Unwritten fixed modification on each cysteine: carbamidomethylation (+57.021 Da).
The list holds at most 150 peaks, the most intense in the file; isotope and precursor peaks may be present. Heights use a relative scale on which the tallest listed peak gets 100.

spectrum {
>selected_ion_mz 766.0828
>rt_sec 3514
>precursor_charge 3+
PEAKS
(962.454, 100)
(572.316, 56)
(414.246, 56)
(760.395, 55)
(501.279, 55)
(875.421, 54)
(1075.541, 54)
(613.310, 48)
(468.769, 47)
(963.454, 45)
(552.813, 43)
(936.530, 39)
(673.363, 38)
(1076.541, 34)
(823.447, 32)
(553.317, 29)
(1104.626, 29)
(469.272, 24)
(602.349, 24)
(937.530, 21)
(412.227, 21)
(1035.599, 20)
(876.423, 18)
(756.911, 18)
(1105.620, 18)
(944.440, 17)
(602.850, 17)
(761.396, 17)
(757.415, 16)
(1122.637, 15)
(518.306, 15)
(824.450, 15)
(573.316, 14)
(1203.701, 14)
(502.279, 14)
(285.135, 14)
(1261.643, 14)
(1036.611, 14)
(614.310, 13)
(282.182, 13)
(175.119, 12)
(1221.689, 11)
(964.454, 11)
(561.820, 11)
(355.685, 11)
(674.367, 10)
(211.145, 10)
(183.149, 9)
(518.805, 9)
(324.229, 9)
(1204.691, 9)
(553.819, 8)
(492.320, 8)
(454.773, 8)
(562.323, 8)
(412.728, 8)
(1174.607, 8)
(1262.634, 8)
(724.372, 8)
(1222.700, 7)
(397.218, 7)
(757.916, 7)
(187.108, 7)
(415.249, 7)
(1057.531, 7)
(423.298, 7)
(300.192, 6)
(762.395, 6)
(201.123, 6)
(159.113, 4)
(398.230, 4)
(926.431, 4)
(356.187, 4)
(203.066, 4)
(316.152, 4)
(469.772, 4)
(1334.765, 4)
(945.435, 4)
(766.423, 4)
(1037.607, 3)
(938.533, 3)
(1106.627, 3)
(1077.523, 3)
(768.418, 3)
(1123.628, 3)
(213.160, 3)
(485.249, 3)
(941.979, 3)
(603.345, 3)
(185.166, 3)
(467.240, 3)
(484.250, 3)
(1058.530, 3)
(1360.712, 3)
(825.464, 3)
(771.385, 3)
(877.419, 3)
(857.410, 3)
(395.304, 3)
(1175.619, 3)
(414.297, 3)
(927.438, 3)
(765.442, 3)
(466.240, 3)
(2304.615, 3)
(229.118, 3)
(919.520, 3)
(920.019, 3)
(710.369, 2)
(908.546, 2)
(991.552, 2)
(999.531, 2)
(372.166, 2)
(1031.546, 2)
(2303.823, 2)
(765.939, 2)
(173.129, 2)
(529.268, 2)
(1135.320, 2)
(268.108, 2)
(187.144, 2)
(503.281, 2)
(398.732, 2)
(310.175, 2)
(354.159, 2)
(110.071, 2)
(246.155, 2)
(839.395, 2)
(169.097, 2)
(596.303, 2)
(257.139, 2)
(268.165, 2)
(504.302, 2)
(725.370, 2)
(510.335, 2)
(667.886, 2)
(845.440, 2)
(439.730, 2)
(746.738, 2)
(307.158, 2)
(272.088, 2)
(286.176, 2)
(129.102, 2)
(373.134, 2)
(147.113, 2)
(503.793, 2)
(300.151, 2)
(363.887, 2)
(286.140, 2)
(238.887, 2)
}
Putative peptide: FHSLQPLLVSVLSDSTASPAAR
Confidence: high
Could also be: none found
Formula: C102H166N28O32; Precursor error: +1.9 ppm; Bond coverage: 19 of 21; Precursor neutral mass: 2295.227 Da
Ions assigned:
imm(H): 110.071
int VS-CO: 159.113
int PA: 169.097
int SL-CO: 173.129
y1: 175.119
int PL-CO: 183.149
int LV-CO: 185.166
int VS: 187.108
int SL: 201.123
int SD: 203.066
int PL: 211.145
int LV: 213.160
y2: 246.155
a2: 257.139
int VSV-H2O: 268.165
int LVS-H2O: 282.182
b2: 285.135
b2 iso1: 286.140
int VSV: 286.176
int LVS: 300.192
b5 2+: 307.158
int LSD: 316.152
int PLL: 324.229
b3-H2O: 354.159
b6 2+: 355.685
b6 2+ iso1: 356.187
b3: 372.166
y4-NH3: 397.218
b7 2+: 412.227
b7 2+ iso1: 412.728
y4: 414.246
y4 iso1: 415.249
int PLLV: 423.298
int HSLQ: 466.240
b4-H2O: 467.240
b8 2+: 468.769
b8 2+ iso1: 469.272
b8 2+ iso2: 469.772
y5-NH3: 484.250
b4: 485.249
y5: 501.279
y5 iso1: 502.279
y5 iso2: 503.281
b9 2+: 518.306
b9 2+ iso1: 518.805
y11-H2O 2+: 529.268
b10-H2O 2+: 552.813
b10-H2O 2+ iso1: 553.317
b10-H2O 2+ iso2: 553.819
b10 2+: 561.820
b10 2+ iso1: 562.323
y6: 572.316
y6 iso1: 573.316
b11-H2O 2+: 602.349
b11-H2O 2+ iso1: 602.850
b5: 613.310
b5 iso1: 614.310
y7: 673.363
y7 iso1: 674.367
b6: 710.369
y8: 760.395
y8 iso1: 761.396
y8 iso2: 762.395
b7: 823.447
b7 iso1: 824.450
y9-H2O: 857.410
y9: 875.421
y9 iso1: 876.423
y9 iso2: 877.419
b8: 936.530
b8 iso1: 937.530
b8 iso2: 938.533
y10-H2O: 944.440
y10: 962.454
y10 iso1: 963.454
y10 iso2: 964.454
b9: 1035.599
y11-H2O: 1057.531
y11-H2O iso1: 1058.530
y11: 1075.541
y11 iso1: 1076.541
b10-H2O: 1104.626
b10-H2O iso1: 1105.620
b10-H2O iso2: 1106.627
b10: 1122.637
y12: 1174.607
y12 iso1: 1175.619
b11: 1221.689
b11 iso1: 1222.700
y13: 1261.643
y14: 1360.712

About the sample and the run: The sample analysed here came from Homo sapiens. Fragmentation was carried out by HCD.